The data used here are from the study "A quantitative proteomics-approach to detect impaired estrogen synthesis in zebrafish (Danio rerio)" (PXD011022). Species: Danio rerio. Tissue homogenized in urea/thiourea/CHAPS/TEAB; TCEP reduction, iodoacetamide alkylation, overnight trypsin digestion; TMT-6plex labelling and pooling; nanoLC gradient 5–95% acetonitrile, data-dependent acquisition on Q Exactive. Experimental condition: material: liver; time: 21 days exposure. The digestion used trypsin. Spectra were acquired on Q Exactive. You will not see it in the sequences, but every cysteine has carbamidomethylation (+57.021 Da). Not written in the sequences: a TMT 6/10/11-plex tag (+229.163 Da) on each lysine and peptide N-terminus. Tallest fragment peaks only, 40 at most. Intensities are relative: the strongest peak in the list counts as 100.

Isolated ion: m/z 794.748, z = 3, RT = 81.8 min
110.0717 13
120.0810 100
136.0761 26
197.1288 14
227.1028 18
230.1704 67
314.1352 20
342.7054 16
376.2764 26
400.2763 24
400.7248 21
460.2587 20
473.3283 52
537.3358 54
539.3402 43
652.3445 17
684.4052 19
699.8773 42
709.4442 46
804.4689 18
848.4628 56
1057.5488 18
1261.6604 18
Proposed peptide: VAHFFSGFPESVPVYTVNR (good, 90%)
Backbone bonds with an ion: 5 of 18 | Organism: Danio rerio | Neutral mass: 2381.222 Da
Matched peaks:
110.0717 13 immonium H
120.0810 100 immonium F
136.0761 26 immonium Y
197.1288 14 int. VP
227.1028 18 int. PE
230.1704 67 tag ion
314.1352 20 int. PES
342.7054 16 b4^2+
376.2764 26 unassigned
400.2763 24 b2
400.7248 21 unassigned
460.2587 20 unassigned
473.3283 52 unassigned
537.3358 54 b3
539.3402 43 unassigned
652.3445 17 y5
684.4052 19 b4
699.8773 42 unassigned
709.4442 46 unassigned
804.4689 18 unassigned
848.4628 56 y7
1057.5488 18 unassigned
1261.6604 18 unassigned